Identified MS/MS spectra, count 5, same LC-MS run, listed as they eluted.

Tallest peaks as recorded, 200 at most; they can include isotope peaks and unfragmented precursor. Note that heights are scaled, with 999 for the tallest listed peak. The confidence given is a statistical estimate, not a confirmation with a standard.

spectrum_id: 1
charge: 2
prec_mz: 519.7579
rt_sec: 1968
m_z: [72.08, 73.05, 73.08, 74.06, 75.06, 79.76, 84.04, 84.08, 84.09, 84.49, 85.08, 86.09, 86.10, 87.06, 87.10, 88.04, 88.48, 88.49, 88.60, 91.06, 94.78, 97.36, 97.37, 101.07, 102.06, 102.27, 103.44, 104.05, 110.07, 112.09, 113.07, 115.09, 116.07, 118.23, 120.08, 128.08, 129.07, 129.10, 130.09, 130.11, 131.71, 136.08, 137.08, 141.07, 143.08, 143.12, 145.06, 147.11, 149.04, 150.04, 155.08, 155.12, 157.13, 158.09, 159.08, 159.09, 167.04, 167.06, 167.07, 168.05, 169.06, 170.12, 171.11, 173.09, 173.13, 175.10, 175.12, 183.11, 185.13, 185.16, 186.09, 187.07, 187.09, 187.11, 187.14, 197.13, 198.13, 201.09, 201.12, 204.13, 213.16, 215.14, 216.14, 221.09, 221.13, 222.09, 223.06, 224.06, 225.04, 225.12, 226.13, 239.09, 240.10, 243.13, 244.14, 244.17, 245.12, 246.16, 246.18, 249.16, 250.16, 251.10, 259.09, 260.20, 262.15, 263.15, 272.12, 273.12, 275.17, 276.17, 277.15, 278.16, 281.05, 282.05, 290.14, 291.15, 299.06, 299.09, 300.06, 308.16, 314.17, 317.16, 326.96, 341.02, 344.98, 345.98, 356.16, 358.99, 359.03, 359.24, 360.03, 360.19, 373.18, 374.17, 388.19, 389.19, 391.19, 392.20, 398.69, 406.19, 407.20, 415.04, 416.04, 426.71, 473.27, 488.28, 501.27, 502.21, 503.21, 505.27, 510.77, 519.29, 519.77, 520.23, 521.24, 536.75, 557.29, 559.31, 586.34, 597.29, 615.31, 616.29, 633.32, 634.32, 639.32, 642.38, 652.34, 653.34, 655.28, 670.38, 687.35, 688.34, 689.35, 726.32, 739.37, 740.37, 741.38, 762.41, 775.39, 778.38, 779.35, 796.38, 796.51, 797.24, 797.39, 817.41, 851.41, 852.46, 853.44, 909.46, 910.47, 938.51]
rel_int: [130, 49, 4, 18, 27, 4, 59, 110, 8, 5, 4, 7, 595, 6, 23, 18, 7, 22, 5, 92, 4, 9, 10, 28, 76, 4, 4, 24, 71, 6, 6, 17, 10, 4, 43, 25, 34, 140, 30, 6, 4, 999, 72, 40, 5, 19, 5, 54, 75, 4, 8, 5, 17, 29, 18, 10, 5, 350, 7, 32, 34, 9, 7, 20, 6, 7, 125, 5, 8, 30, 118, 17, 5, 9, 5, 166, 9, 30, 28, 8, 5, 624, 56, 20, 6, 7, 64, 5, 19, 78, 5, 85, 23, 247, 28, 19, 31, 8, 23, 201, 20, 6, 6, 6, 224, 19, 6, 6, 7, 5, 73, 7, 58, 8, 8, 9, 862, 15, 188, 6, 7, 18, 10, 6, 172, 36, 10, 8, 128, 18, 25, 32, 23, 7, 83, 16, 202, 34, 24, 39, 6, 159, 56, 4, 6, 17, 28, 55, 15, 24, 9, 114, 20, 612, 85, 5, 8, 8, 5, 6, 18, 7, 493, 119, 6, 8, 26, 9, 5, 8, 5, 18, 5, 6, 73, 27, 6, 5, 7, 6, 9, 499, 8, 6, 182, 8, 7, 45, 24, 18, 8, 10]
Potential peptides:
- ELYLEESR: 0.99
Calculated monoisotopic mass: 1037.5029 Da
Explained intensity: 49%
Protein: Probable branched-chain-amino-acid aminotransferase (Pden_0798, A1B066)
Annotation: 175.12 is y1+ +R, 262.15 is y2+ +S, 391.19 is y3+ +E, 633.32 is y5+ +LE, 317.16 is y5++, 796.38 is y6+ +Y, 398.69 is y6++, 909.46 is y7+ +L, 243.13 is b2+ +EL, 406.19 is b3+ +Y, 158.09 is y1-NH3+, 245.12 is y2-NH3+, 373.18 is y3-H2O+, 374.17 is y3-NH3+, 615.31 is y5-H2O+, 616.29 is y5-NH3+, 308.16 is y5-H2O++, 778.38 is y6-H2O+, 779.35 is y6-NH3+, 225.12 is b2-H2O+, 388.19 is b3-H2O+, 501.27 is b4-H2O+, 102.06 is a1+, 215.14 is a2+, 249.16 is internal LY-CO, 259.09 is internal EE, 277.15 is internal LY, 84.04 is imm. E-H2O, 86.10 is imm. L/I, 112.09 is imm. R-NH3, 136.08 is imm. Y, 87.10 is imm. L/I isotope, 137.08 is imm. Y isotope, 216.14 is a2+ isotope, 226.13 is b2-H2O+ isotope, 244.14 is b2+ isotope, 250.16 is internal LY-CO isotope, 263.15 is y2+ isotope, 278.16 is internal LY isotope, 389.19 is b3-H2O+ isotope, 392.20 is y3+ isotope, 407.20 is b3+ isotope, 634.32 is y5+ isotope, 797.39 is y6+ isotope, 910.47 is y7+ isotope
Further peaks fit a co-eluting peptide: GQISFSAATR [z=2] - 186.09 is b2+, 276.17 is y2+, 505.27 is y5+, 652.34 is y6+, 739.37 is y7+, 852.46 is y8+

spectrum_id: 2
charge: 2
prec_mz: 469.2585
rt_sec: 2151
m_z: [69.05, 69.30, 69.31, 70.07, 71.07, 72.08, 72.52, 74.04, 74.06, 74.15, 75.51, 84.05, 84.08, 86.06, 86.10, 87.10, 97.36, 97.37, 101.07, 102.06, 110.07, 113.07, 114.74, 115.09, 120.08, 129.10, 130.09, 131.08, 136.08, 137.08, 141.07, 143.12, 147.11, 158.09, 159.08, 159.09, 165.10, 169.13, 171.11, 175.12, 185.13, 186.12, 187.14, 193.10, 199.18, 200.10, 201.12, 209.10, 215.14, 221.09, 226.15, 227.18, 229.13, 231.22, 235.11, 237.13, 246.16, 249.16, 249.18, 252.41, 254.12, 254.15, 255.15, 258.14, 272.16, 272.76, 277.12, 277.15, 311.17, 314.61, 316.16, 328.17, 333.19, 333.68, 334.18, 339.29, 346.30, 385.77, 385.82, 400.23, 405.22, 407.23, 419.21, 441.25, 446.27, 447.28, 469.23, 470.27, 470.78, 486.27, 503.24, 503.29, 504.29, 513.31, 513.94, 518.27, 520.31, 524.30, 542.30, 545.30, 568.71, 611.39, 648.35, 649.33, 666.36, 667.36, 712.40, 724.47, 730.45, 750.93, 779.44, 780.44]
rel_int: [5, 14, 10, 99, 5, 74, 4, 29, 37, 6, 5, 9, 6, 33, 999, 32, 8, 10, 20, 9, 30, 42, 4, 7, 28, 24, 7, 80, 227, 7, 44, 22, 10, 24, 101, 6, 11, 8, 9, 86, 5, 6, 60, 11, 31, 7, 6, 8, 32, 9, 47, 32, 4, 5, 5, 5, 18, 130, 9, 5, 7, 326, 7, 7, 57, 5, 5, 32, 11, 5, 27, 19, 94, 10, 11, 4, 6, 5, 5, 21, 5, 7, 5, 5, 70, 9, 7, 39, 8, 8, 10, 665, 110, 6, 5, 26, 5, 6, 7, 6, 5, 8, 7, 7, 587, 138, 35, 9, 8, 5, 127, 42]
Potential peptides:
- GTLYGLSAR: 0.99
Calculated monoisotopic mass: 936.5029 Da
Explained intensity: 81%
Protein: Glucans biosynthesis protein G (Pden_1314, A1B1M5)
Annotation: 175.12 is y1+ +R, 246.16 is y2+ +A, 333.19 is y3+ +S, 446.27 is y4+ +L, 503.29 is y5+ +G, 666.36 is y6+ +Y, 333.68 is y6++, 779.44 is y7+ +L, 159.08 is b2+ +GT, 272.16 is b3+ +L, 158.09 is y1-NH3+, 229.13 is y2-NH3+, 316.16 is y3-NH3+, 486.27 is y5-NH3+, 648.35 is y6-H2O+, 649.33 is y6-NH3+, 141.07 is b2-H2O+, 254.15 is b3-H2O+, 131.08 is a2+, 143.12 is internal GL-CO, 171.11 is internal GL, 187.14 is internal TL-CO, 193.10 is internal YG-CO, 201.12 is internal LS, 215.14 is internal TL, 221.09 is internal YG, 249.16 is internal LY-CO, 258.14 is internal GLS, 277.15 is internal LY, 74.06 is imm. T, 86.10 is imm. L/I, 136.08 is imm. Y, 87.10 is imm. L/I isotope, 137.08 is imm. Y isotope, 255.15 is b3-H2O+ isotope, 447.28 is y4+ isotope, 504.29 is y5+ isotope, 667.36 is y6+ isotope, 780.44 is y7+ isotope

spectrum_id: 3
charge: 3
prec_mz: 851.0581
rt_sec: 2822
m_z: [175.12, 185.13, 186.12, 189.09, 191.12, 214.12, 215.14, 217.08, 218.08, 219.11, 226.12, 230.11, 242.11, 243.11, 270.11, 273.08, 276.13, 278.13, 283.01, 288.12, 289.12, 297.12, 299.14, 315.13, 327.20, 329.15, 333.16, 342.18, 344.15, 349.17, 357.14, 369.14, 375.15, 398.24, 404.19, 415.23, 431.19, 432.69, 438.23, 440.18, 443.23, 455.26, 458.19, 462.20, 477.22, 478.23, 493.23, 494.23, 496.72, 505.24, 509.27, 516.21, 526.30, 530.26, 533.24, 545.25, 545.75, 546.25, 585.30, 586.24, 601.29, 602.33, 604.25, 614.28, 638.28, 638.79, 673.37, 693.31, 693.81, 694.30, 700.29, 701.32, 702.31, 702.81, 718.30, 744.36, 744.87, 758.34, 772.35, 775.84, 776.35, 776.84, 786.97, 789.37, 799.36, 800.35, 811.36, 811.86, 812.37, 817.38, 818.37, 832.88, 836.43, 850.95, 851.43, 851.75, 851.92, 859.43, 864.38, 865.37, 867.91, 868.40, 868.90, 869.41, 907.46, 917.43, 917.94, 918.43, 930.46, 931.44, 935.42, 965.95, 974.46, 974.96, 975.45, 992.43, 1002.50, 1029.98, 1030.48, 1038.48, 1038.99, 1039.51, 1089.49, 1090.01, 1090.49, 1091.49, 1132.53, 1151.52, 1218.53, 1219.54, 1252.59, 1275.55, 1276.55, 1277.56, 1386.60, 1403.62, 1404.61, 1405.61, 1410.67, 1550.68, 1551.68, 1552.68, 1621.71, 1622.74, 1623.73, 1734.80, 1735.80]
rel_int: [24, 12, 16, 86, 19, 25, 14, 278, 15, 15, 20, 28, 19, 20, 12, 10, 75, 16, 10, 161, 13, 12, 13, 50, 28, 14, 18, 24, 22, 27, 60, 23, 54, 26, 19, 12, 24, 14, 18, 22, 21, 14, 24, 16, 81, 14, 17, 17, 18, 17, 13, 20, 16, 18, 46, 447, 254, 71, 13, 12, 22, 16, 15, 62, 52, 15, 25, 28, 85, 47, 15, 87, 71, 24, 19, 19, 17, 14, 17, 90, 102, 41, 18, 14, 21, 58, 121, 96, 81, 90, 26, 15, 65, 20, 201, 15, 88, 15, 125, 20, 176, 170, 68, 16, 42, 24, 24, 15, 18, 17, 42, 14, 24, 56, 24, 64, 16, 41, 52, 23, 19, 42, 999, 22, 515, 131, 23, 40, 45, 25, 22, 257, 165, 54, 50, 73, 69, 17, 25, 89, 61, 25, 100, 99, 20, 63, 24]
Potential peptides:
- TDASTQNVIAFQGEPGAYSHQACR: 0.90
Protein: prephenate dehydratase (Pden_1809, A1B312)
Annotation: 175.12 is y1+ +R, 278.13 is y2+ +C, 349.17 is y3+ +A, 477.22 is y4+ +Q, 614.28 is y5+ +H, 701.32 is y6+ +S, 864.38 is y7+ +Y, 432.69 is y7++, 935.42 is y8+ +A, 992.43 is y9+ +G, 496.72 is y9++, 1089.49 is y10+ +P, 545.25 is y10++, 1218.53 is y11+ +E, 1275.55 is y12+ +G, 638.28 is y12++, 1403.62 is y13+ +Q, 702.31 is y13++, 1550.68 is y14+ +F, 775.84 is y14++, 1621.71 is y15+ +A, 811.36 is y15++, 1734.80 is y16+ +I, 867.91 is y16++, 917.43 is y17++ +V, 974.46 is y18++ +N, 1038.48 is y19++ +Q, 1132.53 is y21++ +ST, 217.08 is b2+ +TD, 288.12 is b3+ +A, 375.15 is b4+ +S, 604.25 is b6+ +TQ, 718.30 is b7+ +N, 817.38 is b8+ +V, 930.46 is b9+ +I, 1386.60 is y13-NH3+, 693.31 is y13-H2O++, 693.81 is y13-NH3++, 965.95 is y18-NH3++, 1029.98 is y19-NH3++, 270.11 is b3-H2O+, 357.14 is b4-H2O+, 458.19 is b5-H2O+, 586.24 is b6-H2O+, 700.29 is b7-H2O+, 799.36 is b8-H2O+, 800.35 is b8-NH3+, 189.09 is a2+, 789.37 is a8+, 185.13 is internal IA, 186.12 is internal NV-CO, 191.12 is internal AF-CO, 214.12 is internal NV, 219.11 is internal AF, 226.12 is internal PGA, 230.11 is internal TQ, 243.11 is internal QN, 276.13 is internal FQ, 297.12 is internal QGE-H2O, 315.13 is internal QGE, 327.20 is internal NVI, 333.16 is internal FQG, 342.18 is internal QNV, 344.15 is internal TQN, 398.24 is internal NVIA, 404.19 is internal AFQG, 431.19 is internal STQN, 443.23 is internal TQNV, 462.20 is internal FQGE, 218.08 is b2+ isotope, 289.12 is b3+ isotope, 478.23 is y4+ isotope, 545.75 is y10++ isotope, 546.25 is y10++ 2nd isotope, 702.81 is y13++ isotope, 776.35 is y14++ isotope, 811.86 is y15++ isotope, 812.37 is y15++ 2nd isotope, 818.37 is b8+ isotope, 865.37 is y7+ isotope, 868.40 is y16++ isotope, 868.90 is y16++ 2nd isotope, 869.41 is y16++ 3rd isotope, 1030.48 is y19-NH3++ isotope, 1038.99 is y19++ isotope, 1090.49 is y10+ isotope, 1091.49 is y10+ 2nd isotope, 1219.54 is y11+ isotope, 1276.55 is y12+ isotope, 1277.56 is y12+ 2nd isotope, 1404.61 is y13+ isotope, 1405.61 is y13+ 2nd isotope, 1551.68 is y14+ isotope, 1552.68 is y14+ 2nd isotope, 1735.80 is y16+ isotope
Further peaks fit a co-eluting peptide: EYGTTDEAYADLAAGR [z=2] - 602.33 is y6+, 673.37 is y7+, 836.43 is y8+, 907.46 is y9+, 1252.59 is y12+

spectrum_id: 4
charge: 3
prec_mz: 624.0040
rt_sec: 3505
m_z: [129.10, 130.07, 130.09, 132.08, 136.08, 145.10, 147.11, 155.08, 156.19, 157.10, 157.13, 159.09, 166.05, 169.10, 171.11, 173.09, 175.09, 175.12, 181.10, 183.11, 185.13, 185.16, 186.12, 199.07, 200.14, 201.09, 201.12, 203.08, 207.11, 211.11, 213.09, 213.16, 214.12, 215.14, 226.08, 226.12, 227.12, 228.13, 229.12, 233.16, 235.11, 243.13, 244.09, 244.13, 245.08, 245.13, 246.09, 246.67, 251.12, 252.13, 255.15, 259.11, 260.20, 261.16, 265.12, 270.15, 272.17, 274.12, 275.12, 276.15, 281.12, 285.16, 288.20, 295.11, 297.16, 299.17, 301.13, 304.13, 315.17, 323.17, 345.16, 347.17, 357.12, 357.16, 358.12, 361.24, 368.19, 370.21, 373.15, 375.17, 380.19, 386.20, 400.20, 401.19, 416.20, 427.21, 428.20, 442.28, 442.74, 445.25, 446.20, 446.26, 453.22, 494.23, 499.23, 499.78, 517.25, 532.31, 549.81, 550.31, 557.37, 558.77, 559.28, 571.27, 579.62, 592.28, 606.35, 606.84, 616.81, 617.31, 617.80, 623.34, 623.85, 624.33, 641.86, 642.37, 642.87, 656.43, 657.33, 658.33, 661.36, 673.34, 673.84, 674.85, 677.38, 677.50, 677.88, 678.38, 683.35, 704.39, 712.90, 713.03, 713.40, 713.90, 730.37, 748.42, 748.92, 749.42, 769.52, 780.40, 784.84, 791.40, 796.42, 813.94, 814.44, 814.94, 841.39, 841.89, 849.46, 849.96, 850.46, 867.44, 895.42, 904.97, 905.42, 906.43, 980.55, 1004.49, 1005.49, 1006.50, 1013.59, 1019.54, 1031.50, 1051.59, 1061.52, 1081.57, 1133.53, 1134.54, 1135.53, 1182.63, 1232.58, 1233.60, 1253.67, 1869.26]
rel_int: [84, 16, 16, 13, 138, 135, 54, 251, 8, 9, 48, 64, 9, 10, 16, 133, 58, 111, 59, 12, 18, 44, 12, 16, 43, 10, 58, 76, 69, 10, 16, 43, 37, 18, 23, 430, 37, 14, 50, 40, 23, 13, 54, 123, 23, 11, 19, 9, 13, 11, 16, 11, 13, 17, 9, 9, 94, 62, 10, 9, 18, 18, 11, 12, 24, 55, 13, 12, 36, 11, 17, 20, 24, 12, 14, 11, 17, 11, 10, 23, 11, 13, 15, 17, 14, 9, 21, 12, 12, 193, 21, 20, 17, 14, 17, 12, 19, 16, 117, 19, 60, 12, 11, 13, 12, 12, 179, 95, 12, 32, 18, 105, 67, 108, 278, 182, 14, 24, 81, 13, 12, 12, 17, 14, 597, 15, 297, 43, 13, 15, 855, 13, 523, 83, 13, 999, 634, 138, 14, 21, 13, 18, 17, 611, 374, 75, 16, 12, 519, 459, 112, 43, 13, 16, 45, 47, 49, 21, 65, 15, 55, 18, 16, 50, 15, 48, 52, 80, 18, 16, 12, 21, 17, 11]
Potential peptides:
- ATAMAAAALTLARPDAAQR: 0.99
Calculated monoisotopic mass: 1868.9891 Da
Explained intensity: 76%
Protein: UDP-N-acetylglucosamine--N-acetylmuramyl-(pentapeptide) pyrophosphoryl-undecaprenol N-acetylglucosamine transferase (murG, A1BAL5)
Annotation: 175.12 is y1+ +R, 445.25 is y4+ +AAQ, 657.33 is y6+ +PD, 442.74 is y8++ +AR, 549.81 is y10++ +TL, 606.35 is y11++ +L, 641.86 is y12++ +A, 677.38 is y13++ +A, 712.90 is y14++ +A, 748.42 is y15++ +A, 813.94 is y16++ +M, 849.46 is y17++ +A, 173.09 is b2+ +AT, 244.13 is b3+ +A, 375.17 is b4+ +M, 446.20 is b5+ +A, 517.25 is b6+ +A, 867.44 is y8-NH3+, 1081.57 is y10-NH3+, 704.39 is y14-NH3++, 155.08 is b2-H2O+, 226.12 is b3-H2O+, 357.16 is b4-H2O+, 428.20 is b5-H2O+, 499.23 is b6-H2O+, 145.10 is a2+, 347.17 is a4+, 157.13 is internal AL-CO, 175.09 is internal AM-CO, 185.13 is internal AL, 203.08 is internal AM, 213.09 is internal PD, 214.12 is internal AAA, 215.14 is internal LT, 274.12 is internal AMA, 285.16 is internal AAAA, 304.13 is internal TAM, 345.16 is internal AMAA, 442.28 is internal TLAR, 227.12 is b3-H2O+ isotope, 245.13 is b3+ isotope, 275.12 is internal AMA isotope, 446.26 is y4+ isotope, 550.31 is y10++ isotope, 606.84 is y11++ isotope, 642.37 is y12++ isotope, 642.87 is y12++ 2nd isotope, 658.33 is y6+ isotope, 677.88 is y13++ isotope, 678.38 is y13++ 2nd isotope, 713.40 is y14++ isotope, 713.90 is y14++ 2nd isotope, 748.92 is y15++ isotope, 749.42 is y15++ 2nd isotope, 814.44 is y16++ isotope, 814.94 is y16++ 2nd isotope, 849.96 is y17++ isotope, 850.46 is y17++ 2nd isotope

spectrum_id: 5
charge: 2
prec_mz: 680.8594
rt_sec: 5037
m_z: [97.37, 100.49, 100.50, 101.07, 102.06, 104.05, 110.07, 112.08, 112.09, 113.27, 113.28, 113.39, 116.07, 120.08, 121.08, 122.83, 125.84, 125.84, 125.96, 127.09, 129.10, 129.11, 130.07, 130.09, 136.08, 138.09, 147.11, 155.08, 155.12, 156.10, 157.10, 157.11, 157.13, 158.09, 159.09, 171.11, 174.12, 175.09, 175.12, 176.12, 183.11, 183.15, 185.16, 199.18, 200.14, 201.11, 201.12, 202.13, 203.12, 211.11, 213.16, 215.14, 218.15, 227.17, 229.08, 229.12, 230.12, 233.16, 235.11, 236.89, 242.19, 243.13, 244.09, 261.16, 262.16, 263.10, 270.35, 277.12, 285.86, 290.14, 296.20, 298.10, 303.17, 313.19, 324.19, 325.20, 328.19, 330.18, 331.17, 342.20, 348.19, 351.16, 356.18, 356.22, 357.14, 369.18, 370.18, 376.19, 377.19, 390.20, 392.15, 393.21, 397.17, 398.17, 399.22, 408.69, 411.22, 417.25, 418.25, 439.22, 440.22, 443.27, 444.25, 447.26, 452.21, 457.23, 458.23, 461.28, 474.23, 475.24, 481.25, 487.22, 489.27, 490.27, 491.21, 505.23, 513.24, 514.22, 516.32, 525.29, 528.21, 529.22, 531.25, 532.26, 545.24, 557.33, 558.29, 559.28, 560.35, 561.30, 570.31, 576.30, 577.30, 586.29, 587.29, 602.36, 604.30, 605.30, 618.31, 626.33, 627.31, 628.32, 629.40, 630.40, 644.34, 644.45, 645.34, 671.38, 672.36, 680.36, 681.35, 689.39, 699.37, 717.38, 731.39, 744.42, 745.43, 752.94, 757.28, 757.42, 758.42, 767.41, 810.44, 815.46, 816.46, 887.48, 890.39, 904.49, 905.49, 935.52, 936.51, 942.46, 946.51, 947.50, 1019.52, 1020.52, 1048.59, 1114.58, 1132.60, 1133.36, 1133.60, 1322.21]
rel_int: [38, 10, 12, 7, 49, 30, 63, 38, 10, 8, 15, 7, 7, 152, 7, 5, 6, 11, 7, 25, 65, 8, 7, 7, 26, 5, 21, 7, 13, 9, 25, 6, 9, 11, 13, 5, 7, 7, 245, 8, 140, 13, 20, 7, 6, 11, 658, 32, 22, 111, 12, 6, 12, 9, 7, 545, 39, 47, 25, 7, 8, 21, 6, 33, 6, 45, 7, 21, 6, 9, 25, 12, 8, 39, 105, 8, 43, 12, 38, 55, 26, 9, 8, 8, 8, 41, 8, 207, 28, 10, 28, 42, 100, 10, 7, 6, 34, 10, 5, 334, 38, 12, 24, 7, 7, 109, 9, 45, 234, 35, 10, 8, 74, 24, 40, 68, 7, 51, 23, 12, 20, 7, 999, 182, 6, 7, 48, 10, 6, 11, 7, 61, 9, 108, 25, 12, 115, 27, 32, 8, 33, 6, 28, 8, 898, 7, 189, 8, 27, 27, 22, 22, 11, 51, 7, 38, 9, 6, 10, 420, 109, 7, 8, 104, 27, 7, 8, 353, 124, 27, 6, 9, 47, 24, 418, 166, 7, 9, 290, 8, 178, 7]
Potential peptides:
- EVLDFILGPSDR: 0.99
Calculated monoisotopic mass: 1359.7034 Da
Explained intensity: 79%
Protein: Acyl-[acyl-carrier-protein]--UDP-N-acetylglucosamine O-acyltransferase (lpxA, A1B8X9)
Annotation: 175.12 is y1+ +R, 290.14 is y2+ +D, 474.23 is y4+ +PS, 531.25 is y5+ +G, 644.34 is y6+ +L, 757.42 is y7+ +I, 904.49 is y8+ +F, 1019.52 is y9+ +D, 1132.60 is y10+ +L, 229.12 is b2+ +EV, 342.20 is b3+ +L, 457.23 is b4+ +D, 604.30 is b5+ +F, 717.38 is b6+ +I, 157.11 is y1-H2O+, 158.09 is y1-NH3+, 513.24 is y5-H2O+, 514.22 is y5-NH3+, 626.33 is y6-H2O+, 627.31 is y6-NH3+, 1114.58 is y10-H2O+, 558.29 is y10-NH3++, 211.11 is b2-H2O+, 324.19 is b3-H2O+, 439.22 is b4-H2O+, 586.29 is b5-H2O+, 699.37 is b6-H2O+, 102.06 is a1+, 201.12 is a2+, 576.30 is a5+, 689.39 is a6+, 127.09 is internal GP-CO, 155.08 is internal GP, 171.11 is internal LG, 185.16 is internal VL-CO, 199.18 is internal IL-CO, 213.16 is internal VL, 227.17 is internal IL, 233.16 is internal FI-CO, 235.11 is internal DF-CO, 261.16 is internal FI, 263.10 is internal DF, 328.19 is internal VLD, 357.14 is internal GPSD, 376.19 is internal LDF, 489.27 is internal LDFI, 112.09 is imm. R-NH3, 120.08 is imm. F, 121.08 is imm. F isotope, 176.12 is y1+ isotope, 202.13 is a2+ isotope, 230.12 is b2+ isotope, 262.16 is internal FI isotope, 325.20 is b3-H2O+ isotope, 377.19 is internal LDF isotope, 490.27 is internal LDFI isotope, 532.26 is y5+ isotope, 577.30 is a5+ isotope, 587.29 is b5-H2O+ isotope, 605.30 is b5+ isotope, 628.32 is y6-NH3+ isotope, 645.34 is y6+ isotope, 758.42 is y7+ isotope, 905.49 is y8+ isotope, 1020.52 is y9+ isotope, 1133.60 is y10+ isotope

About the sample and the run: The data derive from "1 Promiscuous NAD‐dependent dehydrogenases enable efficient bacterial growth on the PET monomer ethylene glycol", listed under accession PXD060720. Sample species: Paracoccus denitrificans SD1. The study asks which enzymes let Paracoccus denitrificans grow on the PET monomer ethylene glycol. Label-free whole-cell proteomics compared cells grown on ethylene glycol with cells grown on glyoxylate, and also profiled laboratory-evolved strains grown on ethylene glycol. Conditions of this sample: material: cells. The proteins had been digested by trypsin. Recorded with HCD fragmentation (instrument: Orbitrap Exploris 480).